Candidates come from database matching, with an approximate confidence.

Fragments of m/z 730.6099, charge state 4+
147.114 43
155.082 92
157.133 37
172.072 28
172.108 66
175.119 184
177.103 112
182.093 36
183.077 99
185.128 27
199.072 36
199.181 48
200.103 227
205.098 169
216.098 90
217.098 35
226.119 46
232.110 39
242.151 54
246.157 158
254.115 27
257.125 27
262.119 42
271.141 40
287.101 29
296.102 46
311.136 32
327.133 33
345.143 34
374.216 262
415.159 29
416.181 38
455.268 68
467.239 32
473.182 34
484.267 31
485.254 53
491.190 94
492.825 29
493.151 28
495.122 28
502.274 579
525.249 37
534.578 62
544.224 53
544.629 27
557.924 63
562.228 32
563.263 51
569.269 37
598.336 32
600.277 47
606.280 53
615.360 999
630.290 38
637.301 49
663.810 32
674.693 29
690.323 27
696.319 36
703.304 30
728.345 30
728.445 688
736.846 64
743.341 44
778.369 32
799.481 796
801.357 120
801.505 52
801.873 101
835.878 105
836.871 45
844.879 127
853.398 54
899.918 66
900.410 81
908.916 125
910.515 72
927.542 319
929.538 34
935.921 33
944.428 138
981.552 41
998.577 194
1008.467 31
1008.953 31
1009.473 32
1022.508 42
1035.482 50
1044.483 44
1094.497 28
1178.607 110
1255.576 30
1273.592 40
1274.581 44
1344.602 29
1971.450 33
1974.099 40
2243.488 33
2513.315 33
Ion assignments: -
Proposed peptide: no peptide assigned
Neutral mass: 2918.410 Da

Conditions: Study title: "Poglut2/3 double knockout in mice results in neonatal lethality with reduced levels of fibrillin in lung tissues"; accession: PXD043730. Material from Mus musculus was analysed. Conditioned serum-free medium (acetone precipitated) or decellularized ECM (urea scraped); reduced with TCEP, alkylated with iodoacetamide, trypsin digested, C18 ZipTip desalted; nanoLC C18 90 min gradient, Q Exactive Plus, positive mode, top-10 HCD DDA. Proteins were cut into peptides with trypsin. Fragmented by HCD.